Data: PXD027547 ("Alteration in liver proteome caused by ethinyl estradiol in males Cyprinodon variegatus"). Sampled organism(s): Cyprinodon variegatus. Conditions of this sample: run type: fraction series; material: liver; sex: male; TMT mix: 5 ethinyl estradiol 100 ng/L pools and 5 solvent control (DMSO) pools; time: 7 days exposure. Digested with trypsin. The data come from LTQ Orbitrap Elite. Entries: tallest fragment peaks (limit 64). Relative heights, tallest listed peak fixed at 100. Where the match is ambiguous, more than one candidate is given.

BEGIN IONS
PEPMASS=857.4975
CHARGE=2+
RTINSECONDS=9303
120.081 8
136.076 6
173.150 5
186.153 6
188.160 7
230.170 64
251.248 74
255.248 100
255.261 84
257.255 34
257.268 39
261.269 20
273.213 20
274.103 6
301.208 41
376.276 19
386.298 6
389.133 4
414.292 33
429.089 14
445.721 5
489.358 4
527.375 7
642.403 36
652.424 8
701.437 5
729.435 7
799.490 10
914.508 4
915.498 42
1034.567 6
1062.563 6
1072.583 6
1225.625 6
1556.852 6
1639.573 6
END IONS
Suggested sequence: (tmt)-ALLDSADFYIK(tmt), probability 99%
Monoisotopic mass: 1712.9755 Da | Precursor mass error: +2.9 ppm | Cleavages seen: 10 of 10 | Source protein: Formimidoyltransferase-cyclodeaminase (A0A3Q2GP33) | Position in protein: 277-287 | Organism: Cyprinodon variegatus | Observed mass: 1712.980 Da
Peak assignments: Imm-F (120.081), Imm-Y (136.076), whole tag (230.170), a1 (273.213), int(DSA) (274.103), b1 (301.208), y1 (376.276), a2 (386.298), int(DSAD) (389.133), b2 (414.292), y2 (489.358), b3 (527.375), b4 (642.403), y3 (652.424), a5 (701.437), b5 (729.435), y4 (799.490), y5 (914.508), b7 (915.498), a8 (1034.567), b8 (1062.563), y7 (1072.583), b9 (1225.625)